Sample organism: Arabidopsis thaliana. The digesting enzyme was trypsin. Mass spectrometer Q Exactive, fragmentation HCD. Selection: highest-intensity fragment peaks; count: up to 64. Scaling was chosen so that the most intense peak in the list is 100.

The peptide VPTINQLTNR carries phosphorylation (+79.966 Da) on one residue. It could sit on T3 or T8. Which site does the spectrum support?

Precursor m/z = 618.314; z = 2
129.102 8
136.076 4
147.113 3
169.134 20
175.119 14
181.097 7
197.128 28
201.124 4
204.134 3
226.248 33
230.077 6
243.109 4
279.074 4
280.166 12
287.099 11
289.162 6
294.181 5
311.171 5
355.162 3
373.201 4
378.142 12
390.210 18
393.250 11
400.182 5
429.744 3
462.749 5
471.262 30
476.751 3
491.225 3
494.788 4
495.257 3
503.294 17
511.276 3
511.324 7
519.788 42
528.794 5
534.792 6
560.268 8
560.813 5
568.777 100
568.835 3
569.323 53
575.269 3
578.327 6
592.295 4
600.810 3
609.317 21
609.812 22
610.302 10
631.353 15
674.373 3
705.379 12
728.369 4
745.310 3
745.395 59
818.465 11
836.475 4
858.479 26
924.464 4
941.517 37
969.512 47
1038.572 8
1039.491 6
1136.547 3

What is seen for y3+ at 390.210, y6+ at 745.395 and y7+ at 858.479 fits T3 and does not fit T8. It is on T3, making the peptide VPT(ph)INQLTNR.

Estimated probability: 99%
Fragment annotation: 169.134 = a2+, 175.119 = y1+, 197.128 = b2+, 243.109 = internal NQ, 279.074 = internal PT(ph), 280.166 = b3-H3PO4+, 289.162 = y2+, 373.201 = y6++, 378.142 = b3+, 390.210 = y3+, 393.250 = b4-H3PO4+, 429.744 = y7++, 471.262 = y8-H3PO4++, 491.225 = b4+, 503.294 = y4+, 519.788 = y9-H3PO4++, 560.268 = y9-NH3++, 568.777 = y9++, 569.323 = precursor-H3PO4++, 631.353 = y5+, 728.369 = y6-NH3+, 745.395 = y6+, 858.479 = y7+, 941.517 = y8-H3PO4+, 1038.572 = y9-H3PO4+, 1039.491 = y8+, 1136.547 = y9+